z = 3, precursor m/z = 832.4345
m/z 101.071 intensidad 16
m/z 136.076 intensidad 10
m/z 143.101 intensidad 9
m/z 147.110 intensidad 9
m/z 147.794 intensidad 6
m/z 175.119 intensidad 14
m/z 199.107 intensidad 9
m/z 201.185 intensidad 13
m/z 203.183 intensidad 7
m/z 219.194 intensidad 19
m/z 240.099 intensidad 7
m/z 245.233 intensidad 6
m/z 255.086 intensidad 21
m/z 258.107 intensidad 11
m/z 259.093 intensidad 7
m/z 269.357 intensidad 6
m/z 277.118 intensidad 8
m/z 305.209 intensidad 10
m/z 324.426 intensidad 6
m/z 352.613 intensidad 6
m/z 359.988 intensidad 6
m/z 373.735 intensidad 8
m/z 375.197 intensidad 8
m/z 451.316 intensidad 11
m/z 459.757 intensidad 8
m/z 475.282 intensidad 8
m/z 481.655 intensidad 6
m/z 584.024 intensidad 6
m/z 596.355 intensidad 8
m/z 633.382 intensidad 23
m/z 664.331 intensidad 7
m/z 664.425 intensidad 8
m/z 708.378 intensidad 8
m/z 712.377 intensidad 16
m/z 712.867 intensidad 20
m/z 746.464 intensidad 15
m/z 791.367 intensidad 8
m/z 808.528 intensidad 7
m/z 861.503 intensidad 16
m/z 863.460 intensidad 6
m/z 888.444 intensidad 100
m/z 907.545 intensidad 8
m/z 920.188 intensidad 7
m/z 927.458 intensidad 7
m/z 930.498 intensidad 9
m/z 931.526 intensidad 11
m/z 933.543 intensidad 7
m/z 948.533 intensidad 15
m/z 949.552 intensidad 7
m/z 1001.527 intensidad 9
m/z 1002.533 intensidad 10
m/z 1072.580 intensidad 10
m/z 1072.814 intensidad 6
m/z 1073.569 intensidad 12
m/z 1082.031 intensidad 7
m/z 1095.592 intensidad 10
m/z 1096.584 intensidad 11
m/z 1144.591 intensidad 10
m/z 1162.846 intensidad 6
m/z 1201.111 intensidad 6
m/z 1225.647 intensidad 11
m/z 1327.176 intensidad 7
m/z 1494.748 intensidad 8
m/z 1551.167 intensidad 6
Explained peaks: 175.12 y_1 +R, 375.20 y_3 +AE, 888.44 y_8, 1001.53 y_9 +I, 1072.58 y_10 +A, 633.38 b_3 +[iTRAQ8plex]-TNI, 746.46 b_4 +I, 861.50 b_5 +D, 948.53 b_6 +S, 1095.59 b_7 +F, 1494.75 b_11, 101.07 immonium Q, 1002.53 y_9 M+1
Proposed peptide: [iTRAQ8plex]-TNIIDSFEQAAIPTVTDAER
Confidence: 99%
Elemental formula: C101[13C]7H175N28[15N]O38
Calculated monoisotopic mass: 2494.2858 Da
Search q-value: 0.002
Protein match: FAD/NAD(P)-binding domain-containing protein (PTTT1_LOCUS53041, A0A8J9TNT4)
Protein positions: 124-143
Taxon: Phaeodactylum tricornutum
Order taken from the database: T1-I3, E8-A10, P13-D17, A18-E19

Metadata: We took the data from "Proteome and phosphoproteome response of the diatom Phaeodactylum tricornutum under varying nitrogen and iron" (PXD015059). Sampled organism(s): Phaeodactylum tricornutum. Conditions of this sample: material: cells. Digestion protease: trypsin. The data come from LTQ Orbitrap Velos.